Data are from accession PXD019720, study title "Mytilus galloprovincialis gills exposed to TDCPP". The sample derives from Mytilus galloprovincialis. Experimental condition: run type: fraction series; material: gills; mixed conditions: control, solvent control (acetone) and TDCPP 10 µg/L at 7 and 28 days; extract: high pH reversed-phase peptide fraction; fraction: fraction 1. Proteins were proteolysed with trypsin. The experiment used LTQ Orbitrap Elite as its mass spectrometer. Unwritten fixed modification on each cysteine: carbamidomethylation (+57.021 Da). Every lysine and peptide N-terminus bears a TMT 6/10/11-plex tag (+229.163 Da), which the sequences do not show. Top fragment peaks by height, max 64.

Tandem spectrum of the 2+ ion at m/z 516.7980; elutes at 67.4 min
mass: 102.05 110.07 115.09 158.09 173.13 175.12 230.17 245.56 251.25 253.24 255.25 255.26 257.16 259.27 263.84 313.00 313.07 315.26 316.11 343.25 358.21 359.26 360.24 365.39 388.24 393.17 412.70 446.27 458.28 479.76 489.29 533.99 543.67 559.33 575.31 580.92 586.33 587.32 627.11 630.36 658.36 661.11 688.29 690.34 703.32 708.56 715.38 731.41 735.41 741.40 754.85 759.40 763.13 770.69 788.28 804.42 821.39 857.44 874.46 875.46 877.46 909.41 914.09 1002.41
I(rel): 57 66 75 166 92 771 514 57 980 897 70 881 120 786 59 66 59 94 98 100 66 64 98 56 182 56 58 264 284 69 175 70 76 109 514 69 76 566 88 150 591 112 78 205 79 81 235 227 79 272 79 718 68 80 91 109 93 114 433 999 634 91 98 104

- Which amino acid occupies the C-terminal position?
  That is arginine (R).

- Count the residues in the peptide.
  7 residues in total.

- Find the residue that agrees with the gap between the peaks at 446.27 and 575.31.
  The step is 129.04; glutamate (E) has residue mass 129.04 and matches it.

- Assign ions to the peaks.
  175.12 y(1)+ | 446.27 y(4)+ | 575.31 y(5)+ | 690.34 y(6)+ | 343.25 b(1)+ | 458.28 b(2)+ | 587.32 b(3)+ | 658.36 b(4)+ | 759.40 b(5)+ | 158.09 y(1)-NH3+ | 257.16 y(2)-NH3+ | 358.21 y(3)-NH3+ | 741.40 b(5)-H2O+ | 315.26 a(1)+ | 559.33 a(3)+ | 630.36 a(4)+ | 731.41 a(5)+ | 316.11 int DEA | 102.05 immonium E | 230.17 cleaved tag

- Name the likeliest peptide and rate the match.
  LDEATVR 0.98

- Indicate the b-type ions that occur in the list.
  b1, b2, b3, b4 and b5.

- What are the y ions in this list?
  y1, y4, y5 and y6.

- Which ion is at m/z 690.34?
  What appears at m/z 690.34 is y(6)+, namely the last 6 residues (DEATVR), charge 1+.

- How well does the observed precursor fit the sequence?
  Calculated m/z 516.7980 implies an error of 0.0 ppm.